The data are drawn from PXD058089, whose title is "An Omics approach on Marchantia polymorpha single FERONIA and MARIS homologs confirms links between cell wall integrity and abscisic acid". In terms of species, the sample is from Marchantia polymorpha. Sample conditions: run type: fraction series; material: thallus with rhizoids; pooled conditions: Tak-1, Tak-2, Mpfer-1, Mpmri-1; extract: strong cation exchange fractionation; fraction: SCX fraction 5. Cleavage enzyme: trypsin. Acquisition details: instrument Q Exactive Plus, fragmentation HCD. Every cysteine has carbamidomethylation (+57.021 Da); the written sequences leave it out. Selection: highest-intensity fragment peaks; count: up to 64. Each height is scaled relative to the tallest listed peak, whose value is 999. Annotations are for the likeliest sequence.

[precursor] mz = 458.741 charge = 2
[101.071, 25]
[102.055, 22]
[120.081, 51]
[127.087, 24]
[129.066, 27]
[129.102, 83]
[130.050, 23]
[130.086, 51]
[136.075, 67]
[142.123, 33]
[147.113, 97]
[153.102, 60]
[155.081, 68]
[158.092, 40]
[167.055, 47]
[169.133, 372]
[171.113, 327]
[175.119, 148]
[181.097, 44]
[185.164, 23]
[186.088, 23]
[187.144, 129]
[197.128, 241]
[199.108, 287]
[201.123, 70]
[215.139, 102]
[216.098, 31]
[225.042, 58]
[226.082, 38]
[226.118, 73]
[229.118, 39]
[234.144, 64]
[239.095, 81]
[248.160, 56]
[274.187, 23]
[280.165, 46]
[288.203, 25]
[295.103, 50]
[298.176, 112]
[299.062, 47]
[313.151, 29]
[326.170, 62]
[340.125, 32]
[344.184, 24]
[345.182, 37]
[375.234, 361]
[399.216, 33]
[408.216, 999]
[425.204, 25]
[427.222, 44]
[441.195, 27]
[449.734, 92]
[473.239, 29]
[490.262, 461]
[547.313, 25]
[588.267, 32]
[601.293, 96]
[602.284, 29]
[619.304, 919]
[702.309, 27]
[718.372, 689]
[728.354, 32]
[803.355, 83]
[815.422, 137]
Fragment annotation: y1 +R (175.119), y2 +L (288.203), y3 +S (375.234), y4 +N[+0.9840] (490.262), y5 +E (619.304), y6 +V (718.372), y7 +P (815.422), y7^2 (408.216), b2 +TP (199.108), b3 +V (298.176), b4 +E (427.222), y1-NH3 (158.092), y4-NH3 (473.239), y5-H2O (601.293), b2-H2O (181.097), b3-H2O (280.165), a2 (171.113), parent-H2O^2 (449.734), PV-CO internal (169.133), PV internal (197.128), SL internal (201.123), VE internal (229.118), PVE internal (326.170), PVEN[+0.9840] internal (441.195), imm. E (102.055)
Candidates, best first:
1) TPVEN[+0.9840]SLR (prob. 99%)
Mods: deamidation on N5
Calculated monoisotopic mass: 915.4662 Da
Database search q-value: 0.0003
Order not shown by the fragments: none